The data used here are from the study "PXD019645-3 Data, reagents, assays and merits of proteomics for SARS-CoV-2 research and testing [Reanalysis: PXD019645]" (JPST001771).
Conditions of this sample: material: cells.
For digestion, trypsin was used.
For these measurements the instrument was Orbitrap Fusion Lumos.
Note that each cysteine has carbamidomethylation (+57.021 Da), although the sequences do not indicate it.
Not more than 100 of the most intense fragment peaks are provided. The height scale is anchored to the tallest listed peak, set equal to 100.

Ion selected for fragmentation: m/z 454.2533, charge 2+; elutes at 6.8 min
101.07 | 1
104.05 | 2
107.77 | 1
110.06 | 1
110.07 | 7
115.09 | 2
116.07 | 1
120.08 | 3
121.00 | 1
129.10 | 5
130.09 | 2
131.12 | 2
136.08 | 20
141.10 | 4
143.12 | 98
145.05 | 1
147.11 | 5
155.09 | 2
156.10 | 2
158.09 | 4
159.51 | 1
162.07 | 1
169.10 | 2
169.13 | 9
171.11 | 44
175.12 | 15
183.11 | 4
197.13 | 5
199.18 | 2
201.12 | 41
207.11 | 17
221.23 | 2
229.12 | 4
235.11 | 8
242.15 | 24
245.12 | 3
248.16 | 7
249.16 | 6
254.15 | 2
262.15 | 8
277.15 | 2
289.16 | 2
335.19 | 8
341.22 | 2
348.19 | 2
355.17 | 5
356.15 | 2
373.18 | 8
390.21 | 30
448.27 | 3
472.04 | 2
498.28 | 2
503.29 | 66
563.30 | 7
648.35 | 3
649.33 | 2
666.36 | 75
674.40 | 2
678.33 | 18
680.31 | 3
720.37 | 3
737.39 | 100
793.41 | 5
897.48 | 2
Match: GLAYIQSR
P(correct): 99%
Chemical formula: C40H66N12O12
Error: -0.3 ppm
Cleavages seen: 6 of 7
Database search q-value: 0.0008
Residues the ladder does not order: G1-L2
Assignments: 737.39 (y6+), 143.12 (a2+), 666.36 (y5+), 503.29 (y4+), 171.11 (b2+), 390.21 (y3+), 242.15 (b3+), 136.08 (imm(Y)), 207.11 (internal-AY-CO), 175.12 (y1+), 373.18 (y3-NH3+), 262.15 (y2+), 235.11 (internal-AY), 249.16 (internal-YI-CO), 158.09 (y1-NH3+), 648.35 (y5-H2O+), 720.37 (y6-NH3+), 245.12 (y2-NH3+), 649.33 (y5-NH3+), 348.19 (internal-LAY), 277.15 (internal-YI), 101.07 (imm(Q))